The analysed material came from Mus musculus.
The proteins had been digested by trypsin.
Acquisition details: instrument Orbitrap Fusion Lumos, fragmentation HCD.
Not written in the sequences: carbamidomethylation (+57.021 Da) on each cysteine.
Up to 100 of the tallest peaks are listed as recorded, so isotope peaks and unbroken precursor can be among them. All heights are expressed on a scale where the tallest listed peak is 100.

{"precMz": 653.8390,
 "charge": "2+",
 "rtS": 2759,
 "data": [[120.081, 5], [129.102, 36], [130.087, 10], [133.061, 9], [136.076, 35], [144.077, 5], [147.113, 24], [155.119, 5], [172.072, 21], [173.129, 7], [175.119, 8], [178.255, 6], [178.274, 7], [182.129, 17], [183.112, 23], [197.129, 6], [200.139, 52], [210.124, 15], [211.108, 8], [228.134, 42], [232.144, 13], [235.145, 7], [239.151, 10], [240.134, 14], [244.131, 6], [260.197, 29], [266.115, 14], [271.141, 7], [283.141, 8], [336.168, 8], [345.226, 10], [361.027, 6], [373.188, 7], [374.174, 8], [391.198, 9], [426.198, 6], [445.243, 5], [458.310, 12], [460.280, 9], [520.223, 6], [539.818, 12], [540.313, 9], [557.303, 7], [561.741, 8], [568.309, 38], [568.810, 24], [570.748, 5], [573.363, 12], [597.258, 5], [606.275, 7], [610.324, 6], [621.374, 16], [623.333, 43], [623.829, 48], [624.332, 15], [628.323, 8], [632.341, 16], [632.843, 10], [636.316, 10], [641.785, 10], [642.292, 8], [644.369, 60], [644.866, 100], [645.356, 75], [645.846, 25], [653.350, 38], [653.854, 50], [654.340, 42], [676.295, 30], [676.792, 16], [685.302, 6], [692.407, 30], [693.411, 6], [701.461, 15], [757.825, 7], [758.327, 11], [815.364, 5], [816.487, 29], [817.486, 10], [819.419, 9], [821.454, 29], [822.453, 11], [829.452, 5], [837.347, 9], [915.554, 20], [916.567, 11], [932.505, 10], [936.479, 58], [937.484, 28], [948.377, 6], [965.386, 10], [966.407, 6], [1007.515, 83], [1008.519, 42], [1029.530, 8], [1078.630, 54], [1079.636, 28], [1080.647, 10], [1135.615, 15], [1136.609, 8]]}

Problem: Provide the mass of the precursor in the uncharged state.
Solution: Evaluating 2 × (m/z − 1.00728) gives 1305.663 Da.

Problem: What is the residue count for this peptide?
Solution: 11 residues.

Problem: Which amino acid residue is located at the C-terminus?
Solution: The residue is arginine (R).

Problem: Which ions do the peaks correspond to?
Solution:
m/z 1007.515: y9
m/z 936.479: y8
m/z 1008.519: y9 isotope
m/z 568.309: y10(2+)
m/z 136.076: imm Y
m/z 692.407: y6
m/z 821.454: y7
m/z 937.484: y8 isotope
m/z 568.810: y10(2+) isotope
m/z 172.072: b1
m/z 621.374: y5
m/z 1135.615: y10
m/z 232.144: y2
m/z 458.310: y4
m/z 822.453: y7 isotope
m/z 345.226: y3
m/z 1136.609: y10 isotope
m/z 283.141: b2-NH3
m/z 175.119: y1
m/z 693.411: y6 isotope
m/z 597.258: b5-H2O
m/z 144.077: a1

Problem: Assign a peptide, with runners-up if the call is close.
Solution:
1) (carb)-QKADEAYLIGR, 0.85

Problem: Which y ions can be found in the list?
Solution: y1, y2, y3, y4, y5, y6, y7, y8, y9 and y10.

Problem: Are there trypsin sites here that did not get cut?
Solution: 1 (after K2).